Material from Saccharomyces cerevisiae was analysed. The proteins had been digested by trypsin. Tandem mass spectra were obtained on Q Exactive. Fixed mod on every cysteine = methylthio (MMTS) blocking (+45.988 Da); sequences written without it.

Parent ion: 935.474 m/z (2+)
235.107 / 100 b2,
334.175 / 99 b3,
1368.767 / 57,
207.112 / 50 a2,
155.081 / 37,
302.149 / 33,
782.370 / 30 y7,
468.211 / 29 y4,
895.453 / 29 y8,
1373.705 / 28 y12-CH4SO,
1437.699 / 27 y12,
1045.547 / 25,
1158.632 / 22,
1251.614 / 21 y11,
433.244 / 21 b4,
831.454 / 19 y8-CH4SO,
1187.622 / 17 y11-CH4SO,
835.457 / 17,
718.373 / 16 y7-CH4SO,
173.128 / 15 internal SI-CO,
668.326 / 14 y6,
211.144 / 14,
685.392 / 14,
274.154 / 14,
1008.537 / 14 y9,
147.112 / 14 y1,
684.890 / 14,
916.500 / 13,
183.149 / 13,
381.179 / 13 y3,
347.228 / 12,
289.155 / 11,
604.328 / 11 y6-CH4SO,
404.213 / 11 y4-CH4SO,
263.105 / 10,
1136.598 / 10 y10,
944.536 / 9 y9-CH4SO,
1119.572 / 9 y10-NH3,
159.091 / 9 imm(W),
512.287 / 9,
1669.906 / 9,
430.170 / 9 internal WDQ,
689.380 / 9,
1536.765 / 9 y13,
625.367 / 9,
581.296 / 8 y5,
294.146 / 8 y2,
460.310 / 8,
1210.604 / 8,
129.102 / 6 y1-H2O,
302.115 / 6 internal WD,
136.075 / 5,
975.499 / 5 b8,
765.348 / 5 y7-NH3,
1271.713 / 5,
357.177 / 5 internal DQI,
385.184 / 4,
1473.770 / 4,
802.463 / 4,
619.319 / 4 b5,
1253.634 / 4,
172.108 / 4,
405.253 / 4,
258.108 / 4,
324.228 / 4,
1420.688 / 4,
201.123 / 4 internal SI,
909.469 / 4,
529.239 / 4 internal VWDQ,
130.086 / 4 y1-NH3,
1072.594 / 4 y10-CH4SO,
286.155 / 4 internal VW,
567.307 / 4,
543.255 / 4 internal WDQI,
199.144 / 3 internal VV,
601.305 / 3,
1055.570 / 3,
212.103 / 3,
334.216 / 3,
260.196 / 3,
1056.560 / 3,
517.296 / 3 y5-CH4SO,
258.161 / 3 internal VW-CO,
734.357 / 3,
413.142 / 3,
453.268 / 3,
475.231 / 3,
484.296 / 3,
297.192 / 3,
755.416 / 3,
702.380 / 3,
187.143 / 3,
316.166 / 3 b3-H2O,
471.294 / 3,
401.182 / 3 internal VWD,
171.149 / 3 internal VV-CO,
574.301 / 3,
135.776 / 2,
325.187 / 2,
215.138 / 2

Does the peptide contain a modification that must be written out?
Yes, specifically oxidation on M15.

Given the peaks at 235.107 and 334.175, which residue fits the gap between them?
For a gap of 99.068, the match is valine (V), with residue mass 99.068.

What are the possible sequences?
  SFVVWDQIINSISSM(ox)K (confident, 99%)

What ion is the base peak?
Ion b2 is the peak at m/z 235.107: the first 2 residues (SF), charge 1+.

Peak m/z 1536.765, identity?
m/z 1536.765 corresponds to y13, i.e. the last 13 residues (VWDQIINSISSMK), charge 1+.

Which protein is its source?
Aminopeptidase 2, mitochondrial (APE2, P32454), residues 682 to 697.

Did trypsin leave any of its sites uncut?
Zero.